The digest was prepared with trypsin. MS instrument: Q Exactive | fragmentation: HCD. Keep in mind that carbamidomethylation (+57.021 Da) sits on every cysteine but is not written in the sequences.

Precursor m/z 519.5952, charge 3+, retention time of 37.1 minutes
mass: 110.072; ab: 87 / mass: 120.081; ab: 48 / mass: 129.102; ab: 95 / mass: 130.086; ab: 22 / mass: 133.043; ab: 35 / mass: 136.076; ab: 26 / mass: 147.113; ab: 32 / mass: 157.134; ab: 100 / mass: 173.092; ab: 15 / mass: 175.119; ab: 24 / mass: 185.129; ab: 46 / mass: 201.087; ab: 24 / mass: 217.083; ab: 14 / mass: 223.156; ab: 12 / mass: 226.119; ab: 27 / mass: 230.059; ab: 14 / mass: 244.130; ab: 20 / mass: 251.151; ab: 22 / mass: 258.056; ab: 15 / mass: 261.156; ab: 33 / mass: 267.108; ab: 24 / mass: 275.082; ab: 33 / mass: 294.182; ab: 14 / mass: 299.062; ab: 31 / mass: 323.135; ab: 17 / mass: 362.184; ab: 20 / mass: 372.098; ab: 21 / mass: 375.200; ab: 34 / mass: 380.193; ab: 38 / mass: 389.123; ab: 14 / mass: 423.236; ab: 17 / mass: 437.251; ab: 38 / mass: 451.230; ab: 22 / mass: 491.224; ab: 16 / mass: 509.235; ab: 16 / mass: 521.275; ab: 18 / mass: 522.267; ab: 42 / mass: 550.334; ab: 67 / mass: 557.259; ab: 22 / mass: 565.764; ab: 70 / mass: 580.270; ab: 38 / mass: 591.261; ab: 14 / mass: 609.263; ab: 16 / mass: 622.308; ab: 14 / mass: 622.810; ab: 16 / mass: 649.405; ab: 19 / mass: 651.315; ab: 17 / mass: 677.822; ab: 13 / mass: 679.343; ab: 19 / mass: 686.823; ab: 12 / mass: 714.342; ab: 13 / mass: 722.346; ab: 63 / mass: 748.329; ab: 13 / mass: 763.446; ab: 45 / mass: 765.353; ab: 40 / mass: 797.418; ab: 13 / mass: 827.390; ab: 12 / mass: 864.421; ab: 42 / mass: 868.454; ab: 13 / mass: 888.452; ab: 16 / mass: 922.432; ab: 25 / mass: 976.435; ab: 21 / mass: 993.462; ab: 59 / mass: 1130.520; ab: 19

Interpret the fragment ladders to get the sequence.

The precursor appears at m/z 519.5952 with charge 3+; its neutral mass is 1555.764 Da.

Reading from the C-terminal end, the y series starts at water plus a proton (19.018):
y1 147.113: +128.095 = K
y2 261.156: +114.043 = N
y3 375.200: +114.044 = N
y4 522.267: +147.067 = F
y5 651.315: +129.048 = E
y6 765.353: +114.038 = N
y7 864.421: +99.068 = V
y8 993.462: +129.041 = E
y9 1130.520: +137.058 = H
Last y -> MH+ (whole peptide): 426.25 = a gap, left open

Reading, N- to C-terminus: (426.25 Da)HEVNEFNNK (unresolved stretches are given as masses).

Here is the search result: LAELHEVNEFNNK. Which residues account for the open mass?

426.25 Da is LAEL, whose residues add up to 426.248.
Calculated mass 1555.763 Da; observed 1555.764 Da.

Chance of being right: 99%
Assignments: 147.11 is y1, 261.16 is y2, 375.20 is y3, 522.27 is y4, 651.32 is y5, 765.35 is y6, 864.42 is y7, 993.46 is y8, 1130.52 is y9, 565.76 is y9++, 622.31 is y10++, 686.82 is y11++, 722.35 is y12++, 185.13 is b2, 129.10 is y1-H2O, 130.09 is y1-NH3, 244.13 is y2-NH3, 748.33 is y6-NH3, 976.44 is y8-NH3, 677.82 is y11-H2O++, 888.45 is b8-H2O, 157.13 is a2, 173.09 is AE-CO internal, 201.09 is AE internal, 223.16 is LH-CO internal, 251.15 is LH internal, 267.11 is HE internal, 362.18 is ELH-H2O internal, 380.19 is ELH internal, 451.23 is AELH internal, 509.24 is ELHE internal, 110.07 is imm H, 120.08 is imm F, 622.81 is y10++ isotope